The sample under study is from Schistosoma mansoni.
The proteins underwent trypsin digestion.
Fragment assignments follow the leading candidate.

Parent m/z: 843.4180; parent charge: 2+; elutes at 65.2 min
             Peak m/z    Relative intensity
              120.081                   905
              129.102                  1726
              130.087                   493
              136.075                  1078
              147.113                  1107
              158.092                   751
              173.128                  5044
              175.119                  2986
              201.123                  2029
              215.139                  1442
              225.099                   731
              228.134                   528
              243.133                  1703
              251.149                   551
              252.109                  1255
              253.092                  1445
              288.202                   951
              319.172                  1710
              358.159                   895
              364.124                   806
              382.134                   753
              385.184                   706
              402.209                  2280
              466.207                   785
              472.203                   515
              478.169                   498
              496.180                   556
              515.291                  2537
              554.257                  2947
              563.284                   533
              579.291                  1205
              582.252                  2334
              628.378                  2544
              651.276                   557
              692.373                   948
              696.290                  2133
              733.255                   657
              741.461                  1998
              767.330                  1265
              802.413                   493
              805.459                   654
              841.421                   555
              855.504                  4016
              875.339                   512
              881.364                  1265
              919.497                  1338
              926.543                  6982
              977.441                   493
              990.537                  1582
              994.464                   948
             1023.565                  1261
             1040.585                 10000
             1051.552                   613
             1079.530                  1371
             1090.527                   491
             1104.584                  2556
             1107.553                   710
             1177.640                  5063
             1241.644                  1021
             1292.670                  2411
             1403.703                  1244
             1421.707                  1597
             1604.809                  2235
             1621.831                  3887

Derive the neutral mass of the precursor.
A neutral mass of 1684.821 Da follows from (m/z − 1.00728) × 2.

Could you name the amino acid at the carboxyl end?
That is arginine (R).

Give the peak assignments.
y1 at 175.119 | y3 at 319.172 | y4 at 466.207 | y5 at 579.291 | y6 at 692.373 | y7 at 805.459 | y8 at 919.497 | y9 at 990.537 | y10 at 1104.584 | y11 at 1241.644 | b2 at 201.123 | b5 at 582.252 | b6 at 696.290 | b7 at 767.330 | b8 at 881.364 | b9 at 994.464 | b10 at 1107.553 | y1-NH3 at 158.092 | y4-CH4SO at 402.209 | y5-CH4SO at 515.291 | y6-CH4SO at 628.378 | y7-CH4SO at 741.461 | y8-CH4SO at 855.504 | y9-CH4SO at 926.543 | y10-CH4SO at 1040.585 | y11-CH4SO at 1177.640 | y12-CH4SO at 1292.670 | y13-CH4SO at 1421.707 | b9-NH3 at 977.441 | a2 at 173.128 | a5 at 554.257 | int. IED at 358.159 | int. EDH-H2O at 364.124 | int. EDH at 382.134 | int. EDHN at 496.180

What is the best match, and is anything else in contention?
SIEDHNANLIIM[+15.9949]GSR - 0.99